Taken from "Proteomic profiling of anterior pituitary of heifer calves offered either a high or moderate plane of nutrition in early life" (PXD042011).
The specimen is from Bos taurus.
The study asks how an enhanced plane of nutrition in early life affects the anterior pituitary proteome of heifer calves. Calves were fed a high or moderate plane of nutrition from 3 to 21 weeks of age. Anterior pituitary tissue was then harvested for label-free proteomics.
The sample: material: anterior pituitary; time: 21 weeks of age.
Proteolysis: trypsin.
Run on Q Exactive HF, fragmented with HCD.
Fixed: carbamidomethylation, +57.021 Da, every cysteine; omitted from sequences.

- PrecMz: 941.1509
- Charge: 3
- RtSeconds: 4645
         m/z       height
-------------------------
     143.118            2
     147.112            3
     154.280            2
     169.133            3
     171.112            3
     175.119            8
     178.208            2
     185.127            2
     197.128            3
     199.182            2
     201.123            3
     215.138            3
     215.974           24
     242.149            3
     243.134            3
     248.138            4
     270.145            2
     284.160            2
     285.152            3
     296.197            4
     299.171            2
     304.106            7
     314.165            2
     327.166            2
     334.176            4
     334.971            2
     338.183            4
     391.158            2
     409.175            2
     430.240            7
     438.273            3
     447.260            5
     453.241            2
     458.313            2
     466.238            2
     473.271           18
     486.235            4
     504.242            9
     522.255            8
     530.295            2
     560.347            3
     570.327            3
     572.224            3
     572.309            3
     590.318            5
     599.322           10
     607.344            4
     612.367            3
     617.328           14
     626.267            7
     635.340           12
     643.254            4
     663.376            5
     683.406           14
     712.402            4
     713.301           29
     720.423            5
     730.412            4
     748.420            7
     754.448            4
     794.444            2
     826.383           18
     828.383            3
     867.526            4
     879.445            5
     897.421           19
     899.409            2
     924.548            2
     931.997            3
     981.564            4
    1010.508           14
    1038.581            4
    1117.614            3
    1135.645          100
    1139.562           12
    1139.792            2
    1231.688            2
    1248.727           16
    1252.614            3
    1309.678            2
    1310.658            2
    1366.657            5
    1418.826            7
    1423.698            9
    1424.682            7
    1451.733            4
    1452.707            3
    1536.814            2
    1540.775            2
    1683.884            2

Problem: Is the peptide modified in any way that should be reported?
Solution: Modifications to report: none.

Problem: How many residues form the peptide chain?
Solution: Number of residues: 27.

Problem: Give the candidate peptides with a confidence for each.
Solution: STKPVVAAINGSCLGGGLELAISCQYR
Confidence: 99%

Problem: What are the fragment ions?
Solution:
m/z 175.12: y1+
m/z 242.15: internal VAA
m/z 296.20: internal PVV
m/z 299.17: b3-H2O+
m/z 338.18: y2+
m/z 466.24: y3+
m/z 612.37: b6+
m/z 626.27: y4+
m/z 683.41: b7+
m/z 713.30: y5+
m/z 754.45: b8+
m/z 826.38: y6+
m/z 867.53: b9+
m/z 897.42: y7+
m/z 981.56: b10+
m/z 1010.51: y8+
m/z 1038.58: b11+
m/z 1139.56: y9+
m/z 1252.61: y10+
m/z 1309.68: y11+
m/z 1366.66: y12+
m/z 1423.70: y13+
Another precursor seems to contribute: ISTYGLLPGGIQPLPQTK [z=2] - y1+ 147.11, b2+ 201.12, y4+ 473.27, b5+ 522.26, b6+ 635.34, b7+ 748.42, y8+ 924.55, y11+ 1135.65, y12+ 1248.73, y14+ 1418.83